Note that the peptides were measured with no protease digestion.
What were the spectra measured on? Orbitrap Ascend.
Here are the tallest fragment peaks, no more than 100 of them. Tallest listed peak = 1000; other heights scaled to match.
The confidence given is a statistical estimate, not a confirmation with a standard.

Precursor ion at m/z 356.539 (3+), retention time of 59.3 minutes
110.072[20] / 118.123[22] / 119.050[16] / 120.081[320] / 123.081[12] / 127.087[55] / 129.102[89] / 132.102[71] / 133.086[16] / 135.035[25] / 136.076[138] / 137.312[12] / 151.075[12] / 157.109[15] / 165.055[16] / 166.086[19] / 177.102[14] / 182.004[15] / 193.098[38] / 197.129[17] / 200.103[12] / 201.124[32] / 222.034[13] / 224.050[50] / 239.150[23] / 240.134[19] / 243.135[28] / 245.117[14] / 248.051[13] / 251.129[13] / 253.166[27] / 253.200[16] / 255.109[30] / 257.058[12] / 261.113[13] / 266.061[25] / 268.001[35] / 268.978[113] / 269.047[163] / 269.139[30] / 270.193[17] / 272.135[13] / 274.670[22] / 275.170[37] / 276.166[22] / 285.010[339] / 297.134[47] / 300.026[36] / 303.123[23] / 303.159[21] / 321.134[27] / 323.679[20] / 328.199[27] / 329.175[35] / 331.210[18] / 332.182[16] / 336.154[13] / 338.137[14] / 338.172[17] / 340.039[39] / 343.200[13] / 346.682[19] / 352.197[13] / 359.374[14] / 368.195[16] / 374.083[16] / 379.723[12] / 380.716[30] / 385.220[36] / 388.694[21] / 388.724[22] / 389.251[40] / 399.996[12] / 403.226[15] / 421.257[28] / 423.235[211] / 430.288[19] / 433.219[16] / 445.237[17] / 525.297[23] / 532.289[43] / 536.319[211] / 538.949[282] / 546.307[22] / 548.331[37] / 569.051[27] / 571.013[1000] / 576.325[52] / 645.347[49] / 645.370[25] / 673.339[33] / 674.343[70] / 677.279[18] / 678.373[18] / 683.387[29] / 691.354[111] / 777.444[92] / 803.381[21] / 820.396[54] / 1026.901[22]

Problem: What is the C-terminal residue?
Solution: Phenylalanine, F.

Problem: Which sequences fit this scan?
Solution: KQAGFIRTF
Chance of being right: 99%

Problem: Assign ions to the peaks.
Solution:
120.08 b2-H2O(2+)
166.09 y1
239.15 b2-H2O
240.13 b2-NH3
328.20 b3
368.20 b4-NH3
385.22 b4
423.24 y3
532.29 b5
536.32 y4
645.37 b6
683.39 y5

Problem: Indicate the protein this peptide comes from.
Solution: Mitochondrial ornithine transporter 1 (SLC25A15, Q9Y619), residues 245 to 253.

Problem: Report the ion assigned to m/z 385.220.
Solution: Ion: b4. m/z: 385.220. Corresponds to the first 4 residues (KQAG), charge 1+.

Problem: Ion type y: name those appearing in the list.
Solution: y1, y3, y4 and y5.